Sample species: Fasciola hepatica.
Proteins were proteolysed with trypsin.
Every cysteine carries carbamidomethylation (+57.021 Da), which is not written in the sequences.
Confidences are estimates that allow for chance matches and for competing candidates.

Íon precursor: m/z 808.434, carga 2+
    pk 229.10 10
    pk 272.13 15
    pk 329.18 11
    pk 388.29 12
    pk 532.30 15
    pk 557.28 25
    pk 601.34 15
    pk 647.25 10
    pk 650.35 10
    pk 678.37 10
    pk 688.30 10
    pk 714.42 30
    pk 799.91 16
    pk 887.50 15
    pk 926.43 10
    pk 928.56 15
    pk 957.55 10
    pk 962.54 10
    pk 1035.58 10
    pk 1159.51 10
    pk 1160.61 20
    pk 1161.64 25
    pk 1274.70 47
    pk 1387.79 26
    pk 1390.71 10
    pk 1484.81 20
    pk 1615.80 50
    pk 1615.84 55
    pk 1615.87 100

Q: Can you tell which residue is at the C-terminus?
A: Arginine, i.e. R.

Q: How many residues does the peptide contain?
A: The peptide is 14 residues long.

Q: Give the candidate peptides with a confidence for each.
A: MPLNTMTLLIESPR
Conf.: firm

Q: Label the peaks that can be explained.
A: 601.34 = y5; 714.42 = y6 +L; 928.56 = y8 +TL; 1160.61 = y10 +TM; 1274.70 = y11 +N; 1387.79 = y12 +L; 1484.81 = y13 +P; 229.10 = b2 +MP; 557.28 = b5 +LNT; 688.30 = b6 +M; 799.91 = precursor-17(2+); 1615.87 = precursor

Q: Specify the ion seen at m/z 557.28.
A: For m/z 557.28, the assignment is b5: the first 5 residues (MPLNT), charge 1+.

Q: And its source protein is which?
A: Flotillin (D915_009836, A0A4E0QWI1), residues 44 to 57.

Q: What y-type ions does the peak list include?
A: y5, y6, y8, y10, y11, y12 and y13.